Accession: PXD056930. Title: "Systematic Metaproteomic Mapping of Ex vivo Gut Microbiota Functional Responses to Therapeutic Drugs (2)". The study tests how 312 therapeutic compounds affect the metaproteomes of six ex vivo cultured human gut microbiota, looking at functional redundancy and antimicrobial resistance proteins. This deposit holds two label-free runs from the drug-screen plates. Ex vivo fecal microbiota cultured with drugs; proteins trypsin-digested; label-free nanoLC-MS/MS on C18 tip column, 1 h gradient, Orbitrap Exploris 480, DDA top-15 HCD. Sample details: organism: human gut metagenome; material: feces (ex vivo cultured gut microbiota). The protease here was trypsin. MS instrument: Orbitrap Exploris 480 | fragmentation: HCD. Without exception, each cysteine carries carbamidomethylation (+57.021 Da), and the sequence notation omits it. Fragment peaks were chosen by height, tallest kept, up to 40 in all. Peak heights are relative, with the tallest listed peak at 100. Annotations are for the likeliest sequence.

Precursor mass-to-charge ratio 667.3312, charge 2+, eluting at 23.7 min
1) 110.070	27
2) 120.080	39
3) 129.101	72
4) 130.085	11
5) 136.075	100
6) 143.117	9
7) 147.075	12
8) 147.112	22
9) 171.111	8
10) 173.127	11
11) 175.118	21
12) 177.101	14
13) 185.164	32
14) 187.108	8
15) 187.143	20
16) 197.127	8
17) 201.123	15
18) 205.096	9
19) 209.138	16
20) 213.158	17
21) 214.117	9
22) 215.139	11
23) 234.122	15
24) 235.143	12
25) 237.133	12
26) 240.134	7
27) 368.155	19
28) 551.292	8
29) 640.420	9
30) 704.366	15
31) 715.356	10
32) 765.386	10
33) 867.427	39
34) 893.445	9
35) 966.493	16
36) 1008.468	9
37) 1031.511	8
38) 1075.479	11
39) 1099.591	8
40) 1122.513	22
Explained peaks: [(147.112, "y1 +K"), (704.366, "y6"), (867.427, "y7 +Y"), (966.493, "y8 +V"), (205.096, "b2 +GF"), (368.155, "b3 +Y"), (129.101, "y1-H2O"), (130.085, "y1-NH3"), (177.101, "a2"), (120.080, "imm(F)"), (136.075, "imm(Y)")]
Proposed sequence: GFYVYNADRTK
Confidence: 99%
Other candidates: none
Molecular formula: C61H88N16O18
Precursor error: +1.2 ppm
Cleavages seen: 5 of 10
Observed mass: 1332.648 Da
Residues the ladder does not order: G1-F2, N6-T10